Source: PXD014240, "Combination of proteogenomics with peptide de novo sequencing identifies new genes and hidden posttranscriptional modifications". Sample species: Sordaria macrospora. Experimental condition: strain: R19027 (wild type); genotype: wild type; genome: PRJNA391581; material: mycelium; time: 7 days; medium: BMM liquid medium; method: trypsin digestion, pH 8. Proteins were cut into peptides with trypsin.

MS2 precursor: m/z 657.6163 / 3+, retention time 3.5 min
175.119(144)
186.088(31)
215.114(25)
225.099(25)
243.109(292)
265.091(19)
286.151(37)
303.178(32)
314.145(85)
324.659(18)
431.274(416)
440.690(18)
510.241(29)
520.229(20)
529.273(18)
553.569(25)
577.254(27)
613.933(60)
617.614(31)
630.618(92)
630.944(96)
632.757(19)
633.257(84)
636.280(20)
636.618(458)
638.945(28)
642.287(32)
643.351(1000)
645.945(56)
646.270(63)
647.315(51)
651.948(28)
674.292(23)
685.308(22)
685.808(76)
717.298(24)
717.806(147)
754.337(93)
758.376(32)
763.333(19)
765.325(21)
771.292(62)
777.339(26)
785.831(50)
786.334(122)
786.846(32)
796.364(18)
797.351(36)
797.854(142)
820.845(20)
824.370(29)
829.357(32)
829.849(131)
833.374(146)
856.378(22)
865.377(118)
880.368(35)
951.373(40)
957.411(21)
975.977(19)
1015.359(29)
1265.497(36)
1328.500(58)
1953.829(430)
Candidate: GGQASHSGGFASM[+15.9949]DPDKQR with a sodium ion in place of a proton (+21.982 Da) (unlocalised), high
Fragment matches: [(175.12, "y1"), (186.09, "internal GQ"), (215.11, "a3"), (225.10, "b3-H2O"), (243.11, "b3"), (286.15, "y2-NH3"), (303.18, "y2"), (314.15, "b4"), (431.27, "y3"), (520.23, "b6-H2O"), (529.27, "y4-NH3"), (636.28, "y11-H2O(2+)"), (643.35, "y5"), (651.95, "prec-NH3(3+)"), (685.31, "y13-CH4SO(2+)"), (717.30, "y13(2+)"), (763.33, "y6-NH3"), (777.34, "y14-NH3(2+)"), (785.83, "y14(2+)"), (797.35, "y15-CH4SO(2+)"), (820.85, "y15-NH3(2+)"), (829.36, "y15(2+)"), (957.41, "b11"), (1328.50, "b14")]